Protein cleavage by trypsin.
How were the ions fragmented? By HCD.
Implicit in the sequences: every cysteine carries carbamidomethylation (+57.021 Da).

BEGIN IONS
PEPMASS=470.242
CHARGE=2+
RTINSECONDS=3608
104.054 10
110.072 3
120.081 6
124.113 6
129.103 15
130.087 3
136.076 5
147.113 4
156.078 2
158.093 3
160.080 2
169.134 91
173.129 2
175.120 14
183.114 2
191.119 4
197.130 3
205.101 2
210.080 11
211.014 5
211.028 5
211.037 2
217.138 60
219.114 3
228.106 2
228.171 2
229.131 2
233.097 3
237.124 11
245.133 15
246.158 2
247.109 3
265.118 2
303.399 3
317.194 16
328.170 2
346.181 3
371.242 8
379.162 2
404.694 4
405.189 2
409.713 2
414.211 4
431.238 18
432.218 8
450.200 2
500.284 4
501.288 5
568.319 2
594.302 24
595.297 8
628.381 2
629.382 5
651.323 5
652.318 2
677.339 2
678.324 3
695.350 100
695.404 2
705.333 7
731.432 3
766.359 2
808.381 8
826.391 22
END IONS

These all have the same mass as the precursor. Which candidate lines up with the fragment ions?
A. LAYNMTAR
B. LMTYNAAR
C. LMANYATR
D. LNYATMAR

B = LMTYNAAR. Matched b and y ions: 3 for A, 9 for B, 4 for C and 3 for D.

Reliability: 99%
Peak assignments: {"104.054": "imm M", "136.076": "imm Y", "158.093": "y1-NH3", "175.120": "y1", "205.101": "internal MT-CO", "217.138": "a2", "229.131": "y2-NH3", "233.097": "internal MT", "237.124": "internal TY-CO", "245.133": "b2", "246.158": "y2", "247.109": "internal TY-H2O", "265.118": "internal TY", "317.194": "y3", "328.170": "b3-H2O", "346.181": "b3", "379.162": "internal TYN", "404.694": "y7-H2O^2+", "405.189": "y7-NH3^2+", "414.211": "y4-NH3", "431.238": "y4", "450.200": "internal TYNA", "594.302": "y5", "677.339": "y6-H2O", "678.324": "y6-NH3", "695.350": "y6", "808.381": "y7-H2O", "826.391": "y7"}